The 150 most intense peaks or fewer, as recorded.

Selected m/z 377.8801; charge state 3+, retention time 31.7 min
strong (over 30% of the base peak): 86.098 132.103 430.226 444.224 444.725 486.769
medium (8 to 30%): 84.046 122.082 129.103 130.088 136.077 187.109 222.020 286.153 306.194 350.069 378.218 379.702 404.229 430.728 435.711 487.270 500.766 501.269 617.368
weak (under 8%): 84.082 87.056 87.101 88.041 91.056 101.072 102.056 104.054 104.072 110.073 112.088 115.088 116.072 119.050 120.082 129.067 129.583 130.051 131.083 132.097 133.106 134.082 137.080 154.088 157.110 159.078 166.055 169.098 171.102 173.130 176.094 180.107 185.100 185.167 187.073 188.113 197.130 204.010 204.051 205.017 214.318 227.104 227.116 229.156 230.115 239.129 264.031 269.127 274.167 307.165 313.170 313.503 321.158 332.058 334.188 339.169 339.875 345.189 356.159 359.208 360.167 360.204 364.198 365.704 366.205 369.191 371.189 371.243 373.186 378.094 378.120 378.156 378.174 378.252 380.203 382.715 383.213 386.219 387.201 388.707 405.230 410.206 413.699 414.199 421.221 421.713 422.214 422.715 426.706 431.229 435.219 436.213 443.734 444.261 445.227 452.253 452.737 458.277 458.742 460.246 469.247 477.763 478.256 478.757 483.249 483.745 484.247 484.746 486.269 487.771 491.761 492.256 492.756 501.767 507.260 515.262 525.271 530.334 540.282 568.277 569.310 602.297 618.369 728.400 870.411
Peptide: RETQSREIL
How sure: 99%
Mods: none
Elemental formula: C46H82N16O17
Mass error: +12.4 ppm
Explained intensity: 50%
Bonds covered: 7 of 8
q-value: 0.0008
Protein match: Nuclear factor of activated T-cells 5 (NFAT5, O94916)
Location: 714-722
Taxon: Homo sapiens
Order taken from the database: R1-E2
Peak labels: {"132.103": "y(1)+", "530.334": "y(4)+", "617.368": "y(5)+", "286.153": "b(2)+", "387.201": "b(3)+", "515.262": "b(4)+", "602.297": "b(5)+", "379.702": "b(6)++", "444.224": "b(7)++", "500.766": "b(8)++", "728.400": "y(6)-NH3+", "269.127": "b(2)-NH3+", "369.191": "b(3)-H2O+", "185.100": "b(3)-H2O++", "371.189": "b(6)-NH3++", "870.411": "b(7)-NH3+", "435.219": "b(7)-H2O++", "435.711": "b(7)-NH3++", "491.761": "b(8)-H2O++", "492.256": "b(8)-NH3++", "359.208": "a(3)+", "487.270": "a(4)+", "230.115": "TQ internal", "373.186": "SRE internal", "486.269": "SREI internal", "84.046": "E-H2O immonium", "86.098": "L/I immonium", "101.072": "Q immonium", "102.056": "E immonium", "112.088": "R-NH3 immonium", "87.101": "L/I immonium isotope", "133.106": "y(1)+ isotope", "380.203": "b(6)++ isotope", "436.213": "b(7)-NH3++ isotope", "444.725": "b(7)++ isotope", "445.227": "b(7)++ 2nd isotope", "492.756": "b(8)-NH3++ isotope", "501.269": "b(8)++ isotope", "501.767": "b(8)++ 2nd isotope", "618.369": "y(5)+ isotope"}

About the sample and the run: The sample under study is from Homo sapiens. Undigested sample; no protease applied. The instrument was Q Exactive HF, and the fragmentation method was HCD.